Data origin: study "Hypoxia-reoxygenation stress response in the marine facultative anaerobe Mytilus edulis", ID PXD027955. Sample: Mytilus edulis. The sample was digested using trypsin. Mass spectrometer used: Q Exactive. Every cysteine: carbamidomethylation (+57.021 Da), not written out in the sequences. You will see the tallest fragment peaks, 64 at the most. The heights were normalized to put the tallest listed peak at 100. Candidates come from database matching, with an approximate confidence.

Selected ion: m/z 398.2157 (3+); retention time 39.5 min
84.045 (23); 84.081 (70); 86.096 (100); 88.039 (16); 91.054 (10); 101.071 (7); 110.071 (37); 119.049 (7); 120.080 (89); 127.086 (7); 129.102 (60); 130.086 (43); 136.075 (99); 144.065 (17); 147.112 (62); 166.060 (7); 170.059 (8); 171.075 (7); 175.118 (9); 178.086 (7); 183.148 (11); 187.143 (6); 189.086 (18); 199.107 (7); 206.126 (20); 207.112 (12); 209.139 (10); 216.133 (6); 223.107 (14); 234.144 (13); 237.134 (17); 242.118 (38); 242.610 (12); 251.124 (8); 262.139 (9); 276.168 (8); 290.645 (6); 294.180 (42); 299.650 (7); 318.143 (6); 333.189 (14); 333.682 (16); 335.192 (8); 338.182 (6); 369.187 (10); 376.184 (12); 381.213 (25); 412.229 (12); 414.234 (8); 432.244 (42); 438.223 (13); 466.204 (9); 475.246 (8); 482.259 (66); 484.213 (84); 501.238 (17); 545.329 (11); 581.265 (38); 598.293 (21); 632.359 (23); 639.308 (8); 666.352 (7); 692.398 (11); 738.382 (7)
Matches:
1. QTRDPITSFK: 99%
Modified residues: none | Monoisotopic mass: 1191.6248 Da | Error: +0.4 ppm | Bonds covered: 6 of 9 | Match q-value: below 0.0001 | Protein match: Pyruvate dehydrogenase E1 component subunit alpha (MEDL_43508, A0A8S3THU1) | Taxon: Mytilus edulis | Measured neutral mass: 1191.625 Da | Stretches of unproven order: Q1-D4
Peaks accounted for: 86.096: imm(L/I), 120.080: imm(F), 484.213: b4-17, 84.081: imm(K-17), 482.259: y4, 147.112: y1, 129.102: y1-18, 130.086: y1-17, 294.180: y2, 242.118: b4-18^2, 581.265: b5-17, 381.213: y3, 84.045: imm(Q-17), 598.293: b5, 189.086: internal TS, 501.238: b4, 88.039: imm(D), 242.610: b4-17^2, 692.398: y6, 369.187: b3-17, 276.168: y2-18, 251.124: b4^2, 101.071: a1, 171.075: internal TS-18, 299.650: b5^2, 290.645: b5-18^2